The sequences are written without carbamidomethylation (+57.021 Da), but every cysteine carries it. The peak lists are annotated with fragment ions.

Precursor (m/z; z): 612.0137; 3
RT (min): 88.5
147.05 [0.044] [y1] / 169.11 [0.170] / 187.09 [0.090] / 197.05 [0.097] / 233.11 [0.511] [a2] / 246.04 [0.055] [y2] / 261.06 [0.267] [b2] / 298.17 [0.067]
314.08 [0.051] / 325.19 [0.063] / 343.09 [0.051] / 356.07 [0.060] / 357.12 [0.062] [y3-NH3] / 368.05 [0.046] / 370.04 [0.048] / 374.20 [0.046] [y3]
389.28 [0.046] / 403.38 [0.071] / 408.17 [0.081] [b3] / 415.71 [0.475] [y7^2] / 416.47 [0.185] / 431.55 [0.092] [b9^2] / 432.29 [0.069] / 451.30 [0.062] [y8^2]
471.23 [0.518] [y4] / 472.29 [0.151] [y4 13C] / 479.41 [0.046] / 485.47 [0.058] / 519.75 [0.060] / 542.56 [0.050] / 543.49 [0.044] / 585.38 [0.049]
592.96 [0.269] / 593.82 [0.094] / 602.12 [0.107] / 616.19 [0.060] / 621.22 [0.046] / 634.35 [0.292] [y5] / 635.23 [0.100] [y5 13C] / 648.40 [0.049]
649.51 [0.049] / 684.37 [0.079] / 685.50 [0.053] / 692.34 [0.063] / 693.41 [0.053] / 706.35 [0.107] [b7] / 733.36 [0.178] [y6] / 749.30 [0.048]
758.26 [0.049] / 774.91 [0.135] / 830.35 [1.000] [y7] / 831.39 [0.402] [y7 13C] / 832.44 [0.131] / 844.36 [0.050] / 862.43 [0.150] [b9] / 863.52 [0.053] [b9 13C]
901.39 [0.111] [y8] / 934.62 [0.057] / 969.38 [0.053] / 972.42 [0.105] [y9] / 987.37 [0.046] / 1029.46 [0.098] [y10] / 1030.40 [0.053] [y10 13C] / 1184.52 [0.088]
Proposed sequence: FIFIAGGVGAAPVYPQVK [secure, 99%]
Mass error: +0.2 ppm
Bond coverage: 13 of 17
Protein: Ferredoxin--NADP+ reductase, subunit alpha (HMPREF0389_00043, D6GR39)
Residues: 109-126
Taxon: Filifactor alocis

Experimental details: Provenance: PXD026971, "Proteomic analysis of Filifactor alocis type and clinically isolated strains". In terms of species, the sample is from Filifactor alocis. Sample details: material: cells; medium: fastidious anaerobe agar; time: 3 days; extract: tryptic digest (PreOmics iST). The enzyme used for digestion was trypsin. Tandem mass spectra were obtained on Orbitrap Fusion by means of HCD fragmentation. Fragment m/z values are accurate only to about 0.5.